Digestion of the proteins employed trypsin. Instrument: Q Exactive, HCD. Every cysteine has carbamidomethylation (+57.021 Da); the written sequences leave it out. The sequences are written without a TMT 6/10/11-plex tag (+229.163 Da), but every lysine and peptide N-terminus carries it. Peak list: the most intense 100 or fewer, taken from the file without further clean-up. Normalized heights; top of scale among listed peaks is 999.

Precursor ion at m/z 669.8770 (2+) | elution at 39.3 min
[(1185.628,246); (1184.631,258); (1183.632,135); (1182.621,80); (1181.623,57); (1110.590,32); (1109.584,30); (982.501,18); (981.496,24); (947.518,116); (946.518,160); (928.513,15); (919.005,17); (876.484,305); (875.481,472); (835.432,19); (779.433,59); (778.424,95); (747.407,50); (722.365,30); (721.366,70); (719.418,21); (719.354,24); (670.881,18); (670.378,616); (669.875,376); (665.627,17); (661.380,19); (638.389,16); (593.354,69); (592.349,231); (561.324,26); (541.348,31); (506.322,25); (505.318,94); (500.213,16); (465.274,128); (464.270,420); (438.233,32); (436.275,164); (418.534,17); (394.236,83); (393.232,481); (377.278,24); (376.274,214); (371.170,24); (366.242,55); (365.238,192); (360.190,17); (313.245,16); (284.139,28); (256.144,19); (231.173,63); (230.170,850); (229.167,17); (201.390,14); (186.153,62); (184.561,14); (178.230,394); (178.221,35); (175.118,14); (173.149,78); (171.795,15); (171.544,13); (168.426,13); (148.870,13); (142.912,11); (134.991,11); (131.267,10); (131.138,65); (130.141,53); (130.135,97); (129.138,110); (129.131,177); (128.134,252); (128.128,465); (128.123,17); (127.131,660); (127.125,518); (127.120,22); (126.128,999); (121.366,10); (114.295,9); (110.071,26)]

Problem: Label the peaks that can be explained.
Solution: y1 +K (376.274) | y2 +E (505.318) | y3 +S (592.349) | y4 +W (778.424) | y5 +P (875.481) | y6 +A (946.518) | b1 +Y (393.232) | b2 +A (464.270) | b3 +P (561.324) | b4 +W (747.407) | y6-H2O (928.513) | a1 (365.238) | a2 (436.275) | prec²⁺ (669.875) | internal PW-CO (256.144) | internal PW (284.139) | internal PWS (371.170) | internal PWSE (500.213) | whole tag (230.170) | tag reporter (126.128) | tag reporter (127.120) | tag reporter (127.125) | tag reporter (127.131) | tag reporter (128.123) | tag reporter (128.128) | tag reporter (128.134) | tag reporter (129.131) | tag reporter (129.138) | tag reporter (130.135) | tag reporter (130.141) | tag reporter (131.138) | whole tag 13C (231.173) | a1 13C (366.242) | y1 13C (377.278) | b1 13C (394.236) | b2 13C (465.274) | y2 13C (506.322) | y3 13C (593.354) | prec²⁺ 13C (670.378) | prec²⁺ 13C2 (670.881) | y4 13C (779.433) | y5 13C (876.484) | y6 13C (947.518)

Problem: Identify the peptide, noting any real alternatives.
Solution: {"YAPWSEK": 0.99}

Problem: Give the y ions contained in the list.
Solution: y1, y2, y3, y4, y5 and y6.